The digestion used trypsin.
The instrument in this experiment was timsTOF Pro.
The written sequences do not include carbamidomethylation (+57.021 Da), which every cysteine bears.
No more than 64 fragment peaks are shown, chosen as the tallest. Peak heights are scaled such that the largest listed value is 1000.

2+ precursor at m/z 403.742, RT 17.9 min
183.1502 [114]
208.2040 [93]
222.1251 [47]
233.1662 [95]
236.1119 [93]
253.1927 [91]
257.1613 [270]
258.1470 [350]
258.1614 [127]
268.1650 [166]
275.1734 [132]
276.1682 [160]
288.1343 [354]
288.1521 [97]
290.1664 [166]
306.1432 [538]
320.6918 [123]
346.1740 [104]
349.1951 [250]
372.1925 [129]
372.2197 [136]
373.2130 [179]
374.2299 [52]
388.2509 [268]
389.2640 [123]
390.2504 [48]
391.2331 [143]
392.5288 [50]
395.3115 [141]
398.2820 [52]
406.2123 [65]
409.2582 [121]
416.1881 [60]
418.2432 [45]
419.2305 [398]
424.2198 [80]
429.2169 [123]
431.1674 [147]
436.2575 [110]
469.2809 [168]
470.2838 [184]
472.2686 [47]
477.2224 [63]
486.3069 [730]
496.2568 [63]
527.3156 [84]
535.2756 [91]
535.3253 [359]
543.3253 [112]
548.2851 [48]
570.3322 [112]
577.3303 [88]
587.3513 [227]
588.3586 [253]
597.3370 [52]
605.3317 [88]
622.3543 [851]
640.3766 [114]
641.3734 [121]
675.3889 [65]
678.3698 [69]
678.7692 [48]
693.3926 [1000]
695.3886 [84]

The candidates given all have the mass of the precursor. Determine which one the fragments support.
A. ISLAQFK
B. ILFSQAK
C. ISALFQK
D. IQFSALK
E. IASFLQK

Select E (IASFLQK). Totals of matched b and y ions: 1 for A, 1 for B, 4 for C, 1 for D and 7 for E.

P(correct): 99%
Fragment ions:
y_2	275.1734
y_3	388.2509
y_4	535.3253
y_4(2+)	268.1650
y_5	622.3543
y_6	693.3926
b_4	419.2305
y_2-H2O	257.1613
y_2-NH3	258.1470
y_5-NH3	605.3317
y_6-H2O	675.3889
a_4	391.2331
internal ASF-H2O	288.1343
internal ASF	306.1432